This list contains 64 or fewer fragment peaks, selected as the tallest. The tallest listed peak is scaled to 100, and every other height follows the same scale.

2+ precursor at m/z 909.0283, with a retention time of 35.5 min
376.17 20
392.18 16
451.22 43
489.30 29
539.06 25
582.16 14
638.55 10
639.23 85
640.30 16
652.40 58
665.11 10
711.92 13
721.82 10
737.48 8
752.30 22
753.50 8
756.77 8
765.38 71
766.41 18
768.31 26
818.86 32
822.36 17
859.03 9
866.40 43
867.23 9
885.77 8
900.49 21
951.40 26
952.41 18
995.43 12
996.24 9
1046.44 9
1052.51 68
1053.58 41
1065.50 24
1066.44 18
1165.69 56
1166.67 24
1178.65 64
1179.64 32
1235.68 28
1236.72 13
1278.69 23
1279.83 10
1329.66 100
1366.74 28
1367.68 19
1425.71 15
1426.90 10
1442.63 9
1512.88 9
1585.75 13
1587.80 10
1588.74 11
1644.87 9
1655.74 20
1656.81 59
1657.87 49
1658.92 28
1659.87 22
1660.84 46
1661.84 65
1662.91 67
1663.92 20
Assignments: 451.22 y1 +K(+304.21) | 582.16 y2 +M | 639.23 y3 +G | 752.30 y4 +I | 866.40 y5 +N | 995.43 y6 +E | 1052.51 y7 +G | 1165.69 y8 +L | 1278.69 y9 +L | 1425.71 y10 +F | 392.18 b1 +(+304.21)-S | 539.06 b2 +F | 652.40 b3 +L | 765.38 b4 +L | 822.36 b5 +G | 951.40 b6 +E | 1065.50 b7 +N | 1178.65 b8 +I | 1235.68 b9 +G | 1366.74 b10 +M | 737.48 a4 | 640.30 y3 M+1 | 766.41 b4 M+1 | 867.23 y5 M+1 | 952.41 b6 M+1 | 996.24 y6 M+1 | 1053.58 y7 M+1 | 1066.44 b7 M+1 | 1166.67 y8 M+1 | 1179.64 b8 M+1 | 1236.72 b9 M+1 | 1279.83 y9 M+1 | 1367.68 b10 M+1 | 1426.90 y10 M+1
Top hit: (+304.21)-SFLLGENIGMK(+304.21)
Conf.: very strong, 99%
Close rivals: n/a
Modified residues: an iTRAQ 8-plex tag on the N-terminus and an iTRAQ 8-plex tag on K11; Monoisotopic mass: 1816.0378 Da; Intensity explained: 57%; Bonds covered: 10 of 10; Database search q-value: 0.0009; Observed mass: 1816.042 Da; Specificity: one end was not made by the enzyme; Order taken from the database: none

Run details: Sample organism: Saccharomyces cerevisiae. The digest was prepared with trypsin. How were the ions fragmented? By CID. Fragment masses are of low resolution, good to about 0.5 m/z.